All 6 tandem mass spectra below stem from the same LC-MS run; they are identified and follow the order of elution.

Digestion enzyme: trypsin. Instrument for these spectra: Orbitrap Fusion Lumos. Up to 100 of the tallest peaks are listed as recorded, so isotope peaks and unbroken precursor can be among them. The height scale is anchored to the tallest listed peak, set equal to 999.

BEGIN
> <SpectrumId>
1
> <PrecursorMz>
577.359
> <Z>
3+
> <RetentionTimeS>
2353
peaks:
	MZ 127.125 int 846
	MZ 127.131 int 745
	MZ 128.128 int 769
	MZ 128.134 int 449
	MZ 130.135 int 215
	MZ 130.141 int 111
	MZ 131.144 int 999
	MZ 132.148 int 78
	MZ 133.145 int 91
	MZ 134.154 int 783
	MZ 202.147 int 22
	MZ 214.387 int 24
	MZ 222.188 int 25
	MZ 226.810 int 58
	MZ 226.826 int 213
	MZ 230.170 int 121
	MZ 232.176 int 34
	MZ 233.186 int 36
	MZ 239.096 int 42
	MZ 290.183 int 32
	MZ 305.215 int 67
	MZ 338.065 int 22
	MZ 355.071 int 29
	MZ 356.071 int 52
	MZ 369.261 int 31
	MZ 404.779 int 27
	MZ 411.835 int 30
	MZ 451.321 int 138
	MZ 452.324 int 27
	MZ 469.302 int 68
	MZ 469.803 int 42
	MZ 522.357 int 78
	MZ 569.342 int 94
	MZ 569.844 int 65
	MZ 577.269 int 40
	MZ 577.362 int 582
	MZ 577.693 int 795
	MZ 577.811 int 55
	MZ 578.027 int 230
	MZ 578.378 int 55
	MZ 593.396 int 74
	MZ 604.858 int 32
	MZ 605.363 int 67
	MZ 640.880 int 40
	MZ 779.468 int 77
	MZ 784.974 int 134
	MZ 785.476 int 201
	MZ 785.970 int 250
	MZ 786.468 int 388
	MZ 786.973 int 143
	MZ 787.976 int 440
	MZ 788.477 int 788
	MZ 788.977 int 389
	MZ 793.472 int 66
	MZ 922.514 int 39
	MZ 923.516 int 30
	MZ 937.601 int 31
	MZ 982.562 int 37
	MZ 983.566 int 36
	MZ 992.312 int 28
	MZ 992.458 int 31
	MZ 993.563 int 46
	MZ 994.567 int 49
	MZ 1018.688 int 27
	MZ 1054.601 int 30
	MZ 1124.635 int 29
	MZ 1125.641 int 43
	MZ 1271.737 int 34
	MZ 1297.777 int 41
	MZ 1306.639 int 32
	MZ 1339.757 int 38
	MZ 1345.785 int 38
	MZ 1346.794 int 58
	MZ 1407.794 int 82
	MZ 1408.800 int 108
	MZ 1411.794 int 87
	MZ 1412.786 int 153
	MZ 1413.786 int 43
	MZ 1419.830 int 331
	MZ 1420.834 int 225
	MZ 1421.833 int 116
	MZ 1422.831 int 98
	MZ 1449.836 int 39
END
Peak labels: 127.125 [reporter ion] | 127.131 [reporter ion] | 128.128 [reporter ion] | 128.134 [reporter ion] | 130.135 [reporter ion] | 130.141 [reporter ion] | 131.144 [reporter ion] | 132.148 [reporter ion] | 133.145 [reporter ion] | 134.154 [reporter ion] | 305.215 [whole tag] | 369.261 [b1++] | 404.779 [b2++] | 451.321 [y1] | 452.324 [y1 isotope] | 469.302 [b3++] | 469.803 [b3++ isotope] | 522.357 [y2] | 569.342 [b5++] | 569.844 [b5++ isotope] | 577.362 [precursor+++] | 577.693 [precursor+++ isotope] | 578.027 [precursor+++ 2nd isotope] | 593.396 [y3] | 604.858 [b6++] | 793.472 [y5] | 922.514 [y6] | 923.516 [y6 isotope] | 937.601 [b3] | 993.563 [y7] | 994.567 [y7 isotope]
Putative IDs: {"(tmtpro)-K(tmtpro)AEAEAAK(tmtpro)": 0.90}
Modified residues: a TMTpro tag on the N-terminus, a TMTpro tag on K1 and a TMTpro tag on K8
Bonds covered: 6 of 7
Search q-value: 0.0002

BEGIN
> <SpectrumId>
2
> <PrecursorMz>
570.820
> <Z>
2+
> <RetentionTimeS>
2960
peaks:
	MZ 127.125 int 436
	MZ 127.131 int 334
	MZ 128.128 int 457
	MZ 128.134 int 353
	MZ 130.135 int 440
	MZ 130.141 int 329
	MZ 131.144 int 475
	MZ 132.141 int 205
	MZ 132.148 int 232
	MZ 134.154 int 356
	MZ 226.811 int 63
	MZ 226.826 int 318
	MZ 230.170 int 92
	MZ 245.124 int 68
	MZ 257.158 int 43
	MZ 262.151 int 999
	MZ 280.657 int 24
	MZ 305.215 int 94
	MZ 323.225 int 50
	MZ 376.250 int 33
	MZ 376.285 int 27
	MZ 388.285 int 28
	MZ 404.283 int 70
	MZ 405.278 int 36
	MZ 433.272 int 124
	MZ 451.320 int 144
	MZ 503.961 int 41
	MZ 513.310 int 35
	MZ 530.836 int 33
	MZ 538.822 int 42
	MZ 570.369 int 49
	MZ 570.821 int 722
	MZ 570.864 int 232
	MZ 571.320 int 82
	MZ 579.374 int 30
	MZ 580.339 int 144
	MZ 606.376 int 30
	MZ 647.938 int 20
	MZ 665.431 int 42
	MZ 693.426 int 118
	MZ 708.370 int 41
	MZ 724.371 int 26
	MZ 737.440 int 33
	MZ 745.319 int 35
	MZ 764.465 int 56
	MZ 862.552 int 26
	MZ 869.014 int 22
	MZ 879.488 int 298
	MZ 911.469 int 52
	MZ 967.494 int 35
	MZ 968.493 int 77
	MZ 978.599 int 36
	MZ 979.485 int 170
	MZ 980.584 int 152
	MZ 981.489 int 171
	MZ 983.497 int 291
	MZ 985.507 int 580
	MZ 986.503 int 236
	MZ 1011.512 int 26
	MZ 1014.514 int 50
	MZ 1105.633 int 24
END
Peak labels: 127.125 [reporter ion] | 127.131 [reporter ion] | 128.128 [reporter ion] | 128.134 [reporter ion] | 130.135 [reporter ion] | 130.141 [reporter ion] | 131.144 [reporter ion] | 132.141 [reporter ion] | 132.148 [reporter ion] | 134.154 [reporter ion] | 245.124 [y2-NH3] | 262.151 [y2] | 305.215 [whole tag] | 405.278 [a1] | 433.272 [b1] | 570.821 [precursor++] | 571.320 [precursor++ isotope] | 580.339 [b2] | 665.431 [a3] | 693.426 [b3] | 708.370 [y6] | 764.465 [b4] | 879.488 [b5]
Putative IDs: {"(tmtpro)-QFLADSR": 0.90}
Modified residues: a TMTpro tag on the N-terminus
Bonds covered: 5 of 6
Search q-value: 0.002

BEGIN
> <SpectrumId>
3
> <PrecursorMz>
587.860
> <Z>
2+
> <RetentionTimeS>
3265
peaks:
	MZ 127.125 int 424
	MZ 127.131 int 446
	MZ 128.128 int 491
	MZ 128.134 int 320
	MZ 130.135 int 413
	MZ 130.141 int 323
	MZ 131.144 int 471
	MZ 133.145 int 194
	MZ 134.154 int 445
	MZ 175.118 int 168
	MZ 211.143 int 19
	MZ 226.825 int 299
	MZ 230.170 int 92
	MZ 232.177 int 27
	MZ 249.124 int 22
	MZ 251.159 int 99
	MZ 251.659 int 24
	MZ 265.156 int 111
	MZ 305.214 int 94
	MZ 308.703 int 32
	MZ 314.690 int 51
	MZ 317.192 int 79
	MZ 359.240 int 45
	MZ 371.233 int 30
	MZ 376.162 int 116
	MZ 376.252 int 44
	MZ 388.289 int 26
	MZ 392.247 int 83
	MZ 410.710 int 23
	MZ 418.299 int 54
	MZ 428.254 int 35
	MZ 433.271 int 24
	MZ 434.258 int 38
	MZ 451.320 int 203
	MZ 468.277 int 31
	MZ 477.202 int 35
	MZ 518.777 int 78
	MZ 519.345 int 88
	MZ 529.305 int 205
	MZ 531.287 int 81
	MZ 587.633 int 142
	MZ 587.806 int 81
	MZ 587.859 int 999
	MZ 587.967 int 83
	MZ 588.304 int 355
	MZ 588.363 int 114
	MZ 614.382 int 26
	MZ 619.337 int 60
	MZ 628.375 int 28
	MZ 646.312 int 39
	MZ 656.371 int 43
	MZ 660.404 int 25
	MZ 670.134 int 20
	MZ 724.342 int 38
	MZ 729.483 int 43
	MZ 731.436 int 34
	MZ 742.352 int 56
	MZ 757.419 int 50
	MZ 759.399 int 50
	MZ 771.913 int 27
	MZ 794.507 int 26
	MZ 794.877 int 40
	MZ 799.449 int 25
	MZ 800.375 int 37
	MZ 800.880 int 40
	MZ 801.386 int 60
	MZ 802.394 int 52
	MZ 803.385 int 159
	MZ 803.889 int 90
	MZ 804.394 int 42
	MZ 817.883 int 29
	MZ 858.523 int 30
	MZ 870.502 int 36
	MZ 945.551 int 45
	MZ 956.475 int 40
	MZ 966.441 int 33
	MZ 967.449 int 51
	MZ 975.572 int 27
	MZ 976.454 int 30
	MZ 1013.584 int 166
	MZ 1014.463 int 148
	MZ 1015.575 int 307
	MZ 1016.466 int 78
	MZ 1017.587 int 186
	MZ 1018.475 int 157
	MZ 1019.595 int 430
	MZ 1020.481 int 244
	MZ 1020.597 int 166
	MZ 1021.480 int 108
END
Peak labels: 127.125 [reporter ion] | 127.131 [reporter ion] | 128.128 [reporter ion] | 128.134 [reporter ion] | 130.135 [reporter ion] | 130.141 [reporter ion] | 131.144 [reporter ion] | 133.145 [reporter ion] | 134.154 [reporter ion] | 175.118 [y1] | 305.214 [whole tag] | 317.192 [y3] | 418.299 [b1] | 519.345 [b2] | 587.859 [precursor++] | 588.363 [precursor++ isotope] | 656.371 [y6] | 729.483 [b4] | 757.419 [y7] | 858.523 [b5]
Putative IDs: {"(tmtpro)-LTPIEAAR": 0.90}
Modified residues: a TMTpro tag on the N-terminus
Bonds covered: 5 of 7
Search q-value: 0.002

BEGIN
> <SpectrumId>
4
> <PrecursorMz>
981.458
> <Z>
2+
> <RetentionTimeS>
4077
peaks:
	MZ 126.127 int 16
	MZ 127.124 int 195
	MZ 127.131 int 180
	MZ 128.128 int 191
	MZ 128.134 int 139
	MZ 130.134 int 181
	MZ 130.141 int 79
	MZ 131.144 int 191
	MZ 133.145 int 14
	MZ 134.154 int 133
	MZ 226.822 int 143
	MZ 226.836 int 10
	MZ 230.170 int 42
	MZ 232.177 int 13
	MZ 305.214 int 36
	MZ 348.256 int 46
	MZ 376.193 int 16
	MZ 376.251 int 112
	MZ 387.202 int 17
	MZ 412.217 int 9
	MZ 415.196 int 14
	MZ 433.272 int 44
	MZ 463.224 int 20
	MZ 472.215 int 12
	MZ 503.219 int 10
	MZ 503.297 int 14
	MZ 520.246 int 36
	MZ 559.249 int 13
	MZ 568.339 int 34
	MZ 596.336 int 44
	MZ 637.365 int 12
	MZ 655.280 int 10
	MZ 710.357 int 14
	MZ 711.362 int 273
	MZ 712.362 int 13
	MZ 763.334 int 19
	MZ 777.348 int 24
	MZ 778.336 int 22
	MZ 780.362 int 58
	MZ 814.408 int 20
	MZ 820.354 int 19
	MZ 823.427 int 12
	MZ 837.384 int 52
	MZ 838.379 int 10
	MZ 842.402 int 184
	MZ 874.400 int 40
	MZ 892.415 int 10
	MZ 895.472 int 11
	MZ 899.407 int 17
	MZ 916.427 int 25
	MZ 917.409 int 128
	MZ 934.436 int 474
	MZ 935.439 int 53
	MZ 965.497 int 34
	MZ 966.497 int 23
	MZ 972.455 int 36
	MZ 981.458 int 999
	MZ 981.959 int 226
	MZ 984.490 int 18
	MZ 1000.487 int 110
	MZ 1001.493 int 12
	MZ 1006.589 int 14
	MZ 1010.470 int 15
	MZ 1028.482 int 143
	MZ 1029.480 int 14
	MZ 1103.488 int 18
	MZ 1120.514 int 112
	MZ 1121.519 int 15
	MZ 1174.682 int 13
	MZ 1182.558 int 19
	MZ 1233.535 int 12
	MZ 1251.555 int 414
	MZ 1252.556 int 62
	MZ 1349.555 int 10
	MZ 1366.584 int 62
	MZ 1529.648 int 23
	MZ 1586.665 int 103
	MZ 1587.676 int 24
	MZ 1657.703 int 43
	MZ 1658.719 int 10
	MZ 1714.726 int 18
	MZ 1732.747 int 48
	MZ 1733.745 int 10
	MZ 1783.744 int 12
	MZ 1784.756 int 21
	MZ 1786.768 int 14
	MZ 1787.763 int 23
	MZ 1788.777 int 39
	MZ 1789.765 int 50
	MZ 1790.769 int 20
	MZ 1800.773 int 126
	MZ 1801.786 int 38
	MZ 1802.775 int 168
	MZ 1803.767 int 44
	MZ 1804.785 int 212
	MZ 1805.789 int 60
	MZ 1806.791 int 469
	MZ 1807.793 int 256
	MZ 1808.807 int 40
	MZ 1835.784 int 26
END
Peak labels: 126.127 [reporter ion] | 127.124 [reporter ion] | 127.131 [reporter ion] | 128.128 [reporter ion] | 128.134 [reporter ion] | 130.134 [reporter ion] | 130.141 [reporter ion] | 131.144 [reporter ion] | 133.145 [reporter ion] | 134.154 [reporter ion] | 305.214 [whole tag] | 348.256 [a1] | 376.193 [y4] | 376.251 [b1] | 415.196 [PGPY internal] | 433.272 [b2] | 463.224 [y5] | 472.215 [PGPYG internal] | 503.219 [y6-NH3] | 520.246 [y6] | 559.249 [PGPYGS internal] | 568.339 [a3] | 596.336 [b3] | 711.362 [b4] | 712.362 [b4 isotope] | 763.334 [y8-NH3] | 780.362 [y8] | 814.408 [a5] | 820.354 [y9-NH3] | 837.384 [y9] | 842.402 [b5] | 916.427 [y10-H2O] | 917.409 [y10-NH3] | 934.436 [y10] | 935.439 [y10 isotope] | 972.455 [precursor-H2O++] | 981.458 [precursor++] | 981.959 [precursor++ isotope] | 1000.487 [a6] | 1001.493 [a6 isotope] | 1010.470 [b6-H2O] | 1028.482 [b6] | 1029.480 [b6 isotope] | 1103.488 [y11-NH3] | 1120.514 [y11] | 1121.519 [y11 isotope] | 1182.558 [b8] | 1233.535 [y12-H2O] | 1251.555 [y12] | 1252.556 [y12 isotope] | 1349.555 [y13-NH3] | 1366.584 [y13] | 1529.648 [y14] | 1586.665 [y15] | 1587.676 [y15 isotope]
Putative IDs: {"(tmtpro)-AGYDMWPGPYGSGGSR": 0.99}
Modified residues: a TMTpro tag on the N-terminus
Bonds covered: 11 of 15
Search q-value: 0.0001

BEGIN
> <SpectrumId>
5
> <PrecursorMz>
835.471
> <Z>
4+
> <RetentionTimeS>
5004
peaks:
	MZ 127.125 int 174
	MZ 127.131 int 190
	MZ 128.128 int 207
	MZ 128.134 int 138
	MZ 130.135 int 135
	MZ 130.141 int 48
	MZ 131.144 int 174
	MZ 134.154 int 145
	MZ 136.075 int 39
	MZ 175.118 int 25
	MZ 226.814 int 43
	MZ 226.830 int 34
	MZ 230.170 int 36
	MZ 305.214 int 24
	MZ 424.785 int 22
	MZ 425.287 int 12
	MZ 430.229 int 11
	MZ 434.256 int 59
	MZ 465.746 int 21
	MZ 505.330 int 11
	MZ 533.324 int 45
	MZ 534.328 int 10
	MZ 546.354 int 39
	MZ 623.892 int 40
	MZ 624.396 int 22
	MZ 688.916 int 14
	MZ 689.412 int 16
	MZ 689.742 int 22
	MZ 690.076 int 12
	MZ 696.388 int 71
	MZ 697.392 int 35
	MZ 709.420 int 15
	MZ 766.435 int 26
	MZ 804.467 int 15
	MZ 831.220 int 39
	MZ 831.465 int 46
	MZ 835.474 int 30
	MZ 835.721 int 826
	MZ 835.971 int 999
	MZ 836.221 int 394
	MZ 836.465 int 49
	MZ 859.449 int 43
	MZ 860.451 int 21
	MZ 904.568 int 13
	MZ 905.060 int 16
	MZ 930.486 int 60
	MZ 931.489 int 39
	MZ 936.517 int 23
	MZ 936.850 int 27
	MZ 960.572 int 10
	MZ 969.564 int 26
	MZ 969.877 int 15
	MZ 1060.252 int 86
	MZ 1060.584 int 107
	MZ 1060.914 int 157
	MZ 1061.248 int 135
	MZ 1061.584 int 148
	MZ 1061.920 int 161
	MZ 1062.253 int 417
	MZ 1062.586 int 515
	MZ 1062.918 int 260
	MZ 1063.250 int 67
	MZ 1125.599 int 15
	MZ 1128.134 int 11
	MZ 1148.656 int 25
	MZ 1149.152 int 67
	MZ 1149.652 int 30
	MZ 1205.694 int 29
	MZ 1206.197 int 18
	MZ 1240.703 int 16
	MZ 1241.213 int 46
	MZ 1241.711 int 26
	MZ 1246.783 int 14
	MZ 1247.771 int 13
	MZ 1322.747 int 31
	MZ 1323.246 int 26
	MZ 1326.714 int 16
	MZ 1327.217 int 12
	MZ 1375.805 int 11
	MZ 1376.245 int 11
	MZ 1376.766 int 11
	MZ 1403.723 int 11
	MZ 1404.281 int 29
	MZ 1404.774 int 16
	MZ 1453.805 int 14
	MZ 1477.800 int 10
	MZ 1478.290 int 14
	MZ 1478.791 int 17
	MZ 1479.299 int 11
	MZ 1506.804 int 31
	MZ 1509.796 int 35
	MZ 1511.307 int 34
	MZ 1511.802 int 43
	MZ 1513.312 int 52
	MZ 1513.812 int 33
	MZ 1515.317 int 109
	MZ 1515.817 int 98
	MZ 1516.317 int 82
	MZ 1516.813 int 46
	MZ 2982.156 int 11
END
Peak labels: 127.125 [reporter ion] | 127.131 [reporter ion] | 128.128 [reporter ion] | 128.134 [reporter ion] | 130.135 [reporter ion] | 130.141 [reporter ion] | 131.144 [reporter ion] | 134.154 [reporter ion] | 136.075 [imm. Y] | 175.118 [y1] | 305.214 [whole tag] | 424.785 [y4++] | 425.287 [y4++ isotope] | 434.256 [b1] | 505.330 [a2] | 533.324 [b2] | 534.328 [b2 isotope] | 623.892 [y8++] | 624.396 [y8++ isotope] | 689.412 [y12+++] | 689.742 [y12+++ isotope] | 690.076 [y12+++ 2nd isotope] | 696.388 [b3] | 697.392 [b3 isotope] | 831.220 [precursor-NH3++++] | 831.465 [precursor-NH3++++ isotope] | 835.474 [precursor++++] | 859.449 [b4] | 860.451 [b4 isotope] | 904.568 [y10++] | 930.486 [b5] | 931.489 [b5 isotope] | 960.572 [y5-NH3] | 1148.656 [y14++] | 1149.152 [y14++ isotope] | 1149.652 [y14++ 2nd isotope] | 1240.703 [y16++] | 1246.783 [y8] | 1375.805 [y9]
Putative IDs: {"(tmtpro)-EVYYALTEEEK(tmtpro)EGVLEQLK(tmtpro)R": 0.99}
Modified residues: a TMTpro tag on the N-terminus, a TMTpro tag on K11 and a TMTpro tag on K19
Bonds covered: 12 of 19
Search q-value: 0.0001

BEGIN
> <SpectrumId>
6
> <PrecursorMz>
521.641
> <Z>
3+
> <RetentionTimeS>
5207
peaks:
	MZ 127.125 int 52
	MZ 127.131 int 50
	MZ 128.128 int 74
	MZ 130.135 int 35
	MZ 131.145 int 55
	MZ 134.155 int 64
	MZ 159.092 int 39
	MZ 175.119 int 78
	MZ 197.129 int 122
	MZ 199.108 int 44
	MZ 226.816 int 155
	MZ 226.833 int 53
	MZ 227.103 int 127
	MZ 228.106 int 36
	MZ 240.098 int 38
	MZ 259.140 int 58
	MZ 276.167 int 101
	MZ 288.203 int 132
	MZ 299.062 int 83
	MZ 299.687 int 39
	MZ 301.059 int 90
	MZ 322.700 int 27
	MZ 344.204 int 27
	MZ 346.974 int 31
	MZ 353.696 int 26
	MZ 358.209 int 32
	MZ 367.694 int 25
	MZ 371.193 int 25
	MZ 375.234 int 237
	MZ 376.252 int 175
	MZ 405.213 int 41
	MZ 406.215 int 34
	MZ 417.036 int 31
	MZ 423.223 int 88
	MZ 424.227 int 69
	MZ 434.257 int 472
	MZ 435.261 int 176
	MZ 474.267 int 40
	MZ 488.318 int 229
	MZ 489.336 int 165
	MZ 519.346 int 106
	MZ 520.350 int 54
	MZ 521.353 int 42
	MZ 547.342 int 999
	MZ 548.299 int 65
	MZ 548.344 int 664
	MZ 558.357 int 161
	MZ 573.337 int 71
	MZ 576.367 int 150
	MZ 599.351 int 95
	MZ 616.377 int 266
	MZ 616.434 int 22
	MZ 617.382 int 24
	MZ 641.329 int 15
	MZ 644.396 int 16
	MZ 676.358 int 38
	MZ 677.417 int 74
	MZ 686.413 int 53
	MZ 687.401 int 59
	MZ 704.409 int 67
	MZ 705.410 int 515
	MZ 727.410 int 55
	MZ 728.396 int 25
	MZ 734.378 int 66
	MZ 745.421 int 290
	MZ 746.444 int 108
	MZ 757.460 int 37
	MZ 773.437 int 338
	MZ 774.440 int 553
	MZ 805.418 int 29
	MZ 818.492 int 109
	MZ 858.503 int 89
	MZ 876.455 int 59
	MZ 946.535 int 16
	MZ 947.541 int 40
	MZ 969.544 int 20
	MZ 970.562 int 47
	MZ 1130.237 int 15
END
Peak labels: 127.125 [reporter ion] | 127.131 [reporter ion] | 128.128 [reporter ion] | 130.135 [reporter ion] | 131.145 [reporter ion] | 134.155 [reporter ion] | 175.119 [y1] | 259.140 [y2-NH3] | 276.167 [y2] | 299.687 [y5-H2O++] | 358.209 [y3-NH3] | 371.193 [LEQ internal] | 375.234 [y3] | 376.252 [b1] | 488.318 [y4] | 489.336 [b2] | 558.357 [b3-H2O] | 576.367 [b3] | 599.351 [y5-NH3] | 616.377 [y5] | 617.382 [y5 isotope] | 677.417 [a4] | 687.401 [b4-H2O] | 705.410 [b4] | 727.410 [y6-H2O] | 728.396 [y6-NH3] | 745.421 [y6] | 818.492 [b5] | 858.503 [y7] | 947.541 [b6] | 969.544 [y8-H2O]
Putative IDs: {"(tmtpro)-ALSELEQIVTR": 0.99}
Modified residues: a TMTpro tag on the N-terminus
Bonds covered: 10 of 10
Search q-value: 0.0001